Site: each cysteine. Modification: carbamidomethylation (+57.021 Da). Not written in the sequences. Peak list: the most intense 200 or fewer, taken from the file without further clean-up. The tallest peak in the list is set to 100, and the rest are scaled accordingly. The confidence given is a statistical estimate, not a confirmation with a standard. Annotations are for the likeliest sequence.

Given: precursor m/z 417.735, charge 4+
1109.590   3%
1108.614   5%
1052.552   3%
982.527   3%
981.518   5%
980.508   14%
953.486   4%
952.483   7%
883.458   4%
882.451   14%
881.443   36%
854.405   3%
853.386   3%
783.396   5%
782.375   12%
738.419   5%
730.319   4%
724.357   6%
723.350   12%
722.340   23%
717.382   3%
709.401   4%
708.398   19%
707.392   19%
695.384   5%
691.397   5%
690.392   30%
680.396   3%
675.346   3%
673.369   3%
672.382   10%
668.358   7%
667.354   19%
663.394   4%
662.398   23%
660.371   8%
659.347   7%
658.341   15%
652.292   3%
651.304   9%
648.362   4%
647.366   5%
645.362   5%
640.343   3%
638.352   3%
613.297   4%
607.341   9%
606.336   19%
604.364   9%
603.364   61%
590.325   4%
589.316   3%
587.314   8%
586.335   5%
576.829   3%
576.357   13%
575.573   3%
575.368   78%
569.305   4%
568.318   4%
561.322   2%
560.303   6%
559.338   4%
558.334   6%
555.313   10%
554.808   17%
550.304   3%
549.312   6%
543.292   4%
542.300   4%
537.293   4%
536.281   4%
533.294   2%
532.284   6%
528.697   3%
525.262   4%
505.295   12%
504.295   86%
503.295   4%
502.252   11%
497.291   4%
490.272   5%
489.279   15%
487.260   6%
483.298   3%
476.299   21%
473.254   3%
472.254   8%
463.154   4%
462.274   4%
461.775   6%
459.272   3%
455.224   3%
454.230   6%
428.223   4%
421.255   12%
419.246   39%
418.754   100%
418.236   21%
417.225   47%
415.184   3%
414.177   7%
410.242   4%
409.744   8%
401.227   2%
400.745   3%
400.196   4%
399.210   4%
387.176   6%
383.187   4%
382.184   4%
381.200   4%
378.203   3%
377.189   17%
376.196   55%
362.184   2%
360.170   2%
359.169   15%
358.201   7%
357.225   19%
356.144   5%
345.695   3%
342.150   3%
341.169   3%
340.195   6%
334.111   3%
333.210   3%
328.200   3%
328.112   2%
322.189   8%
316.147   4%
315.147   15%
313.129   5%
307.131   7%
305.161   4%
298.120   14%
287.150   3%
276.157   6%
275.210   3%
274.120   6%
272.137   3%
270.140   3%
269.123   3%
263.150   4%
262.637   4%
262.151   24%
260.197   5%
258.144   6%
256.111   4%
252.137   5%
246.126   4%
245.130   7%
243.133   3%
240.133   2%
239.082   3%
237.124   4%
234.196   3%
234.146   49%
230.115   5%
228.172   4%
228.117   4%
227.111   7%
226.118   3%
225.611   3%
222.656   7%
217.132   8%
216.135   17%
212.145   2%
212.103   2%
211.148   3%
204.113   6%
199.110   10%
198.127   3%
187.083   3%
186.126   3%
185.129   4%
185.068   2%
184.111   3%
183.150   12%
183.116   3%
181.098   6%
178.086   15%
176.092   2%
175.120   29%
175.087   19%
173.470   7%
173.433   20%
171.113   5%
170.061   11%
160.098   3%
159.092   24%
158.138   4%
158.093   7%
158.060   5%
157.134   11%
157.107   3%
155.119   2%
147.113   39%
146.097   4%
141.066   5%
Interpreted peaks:
| m/z | ion |
|---|---|
| 155.119 | b3-H2O(2+) |
| 157.107 | y1-H2O |
| 158.093 | y1-NH3 |
| 175.120 | y1 |
| 211.148 | b2-NH3 |
| 228.172 | b2 |
| 262.151 | y2 |
| 328.200 | b6(2+) |
| 359.169 | y3-NH3 |
| 360.170 | y3-NH3 13C |
| 376.196 | y3 |
| 461.775 | b9(2+) |
| 462.274 | b9(2+) 13C |
| 472.254 | y4-NH3 |
| 473.254 | y4-NH3 13C |
| 489.279 | y4 |
| 542.300 | y5-H2O |
| 543.292 | y5-NH3 |
| 554.808 | b11(2+) |
| 555.313 | b11(2+) 13C |
| 590.325 | b12(2+) |
| 675.346 | y6 |
| 695.384 | b14-NH3(2+) |
| 1108.614 | b11 |
Candidate peptides: {"KVVN(+0.98)GRPIGADALNSR": "80%"}
Measured neutral mass: 1666.911 Da

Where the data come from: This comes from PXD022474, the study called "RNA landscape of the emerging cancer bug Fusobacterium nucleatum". Taxonomy: Fusobacterium nucleatum subsp. nucleatum ATCC 23726. Recorded for this sample: strain: ATCC 23726. Enzyme: trypsin. Instrument = Orbitrap Fusion; fragmentation = HCD.